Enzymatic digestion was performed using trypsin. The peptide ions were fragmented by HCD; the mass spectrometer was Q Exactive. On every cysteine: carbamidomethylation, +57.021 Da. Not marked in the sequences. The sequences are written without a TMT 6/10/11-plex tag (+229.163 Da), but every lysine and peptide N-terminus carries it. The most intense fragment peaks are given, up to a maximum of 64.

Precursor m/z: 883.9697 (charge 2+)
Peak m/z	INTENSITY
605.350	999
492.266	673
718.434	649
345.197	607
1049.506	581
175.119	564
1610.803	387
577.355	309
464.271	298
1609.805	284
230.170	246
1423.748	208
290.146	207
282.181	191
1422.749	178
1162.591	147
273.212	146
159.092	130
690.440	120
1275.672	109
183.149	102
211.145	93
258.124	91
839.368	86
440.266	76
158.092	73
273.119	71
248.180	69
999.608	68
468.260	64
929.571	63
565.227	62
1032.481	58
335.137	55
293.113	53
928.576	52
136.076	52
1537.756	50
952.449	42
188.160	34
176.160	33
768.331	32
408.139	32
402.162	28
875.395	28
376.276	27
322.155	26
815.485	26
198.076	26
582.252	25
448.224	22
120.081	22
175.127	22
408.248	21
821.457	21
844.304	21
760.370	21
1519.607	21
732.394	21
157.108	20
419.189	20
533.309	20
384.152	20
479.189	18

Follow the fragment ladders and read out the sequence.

The precursor ion at m/z 883.9697 carries charge 2+, so its neutral mass is 1765.925 Da.

y ions read from the C-terminal end; the starting point is water plus a proton (19.018):
y1 175.119: +156.101 = R
y2 290.146: +115.027 = D
y3 419.189: +129.043 = E
y4 582.252: +163.063 = Y
y5 768.331: +186.079 = W
y6 839.368: +71.037 = A
y7 952.449: +113.081 = L/I
y8 1049.506: +97.057 = P
y9 1162.591: +113.085 = L/I
y10 1275.672: +113.081 = L/I
y11 1422.749: +147.077 = F
Taking the last y ion from MH+ leaves 344.18 = D with the terminal +229.16

b series, reading in from the N-terminus, initial value a proton (1.007):
b1 345.197: +344.190 = D with the terminal +229.16
b2 492.266: +147.069 = F
b3 605.350: +113.084 = L/I
b4 718.434: +113.084 = L/I
b5 815.485: +97.051 = P
b6 928.576: +113.091 = L/I
b7 999.608: +71.032 = A

The matched peptide reads DFLIPIAWYEDR and has a calculated mass of 1765.924 Da. The ladders do not distinguish L from I.

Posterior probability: 0.99
Fragment matches: b3 at 605.350 | b2 at 492.266 | b4 at 718.434 | b1 at 345.197 | y8 at 1049.506 | y1 at 175.119 | a3 at 577.355 | a2 at 464.271 | tag ion at 230.170 | y11 isotope at 1423.748 | y2 at 290.146 | internal-PIA at 282.181 | y11 at 1422.749 | y9 at 1162.591 | Imm-W at 159.092 | a4 at 690.440 | y10 at 1275.672 | internal-IP-CO at 183.149 | internal-IP at 211.145 | internal-AW at 258.124 | y6 at 839.368 | y1-NH3 at 158.092 | y2-NH3 at 273.119 | b7 at 999.608 | internal-PIAW at 468.260 | y4-NH3 at 565.227 | y8-NH3 at 1032.481 | internal-YE at 293.113 | b6 at 928.576 | Imm-Y at 136.076 | y7 at 952.449 | y5 at 768.331 | internal-YED at 408.139 | y3-NH3 at 402.162 | b5 at 815.485 | y4 at 582.252 | Imm-F at 120.081 | internal-PIAWYE at 760.370 | y1-H2O at 157.108 | y3 at 419.189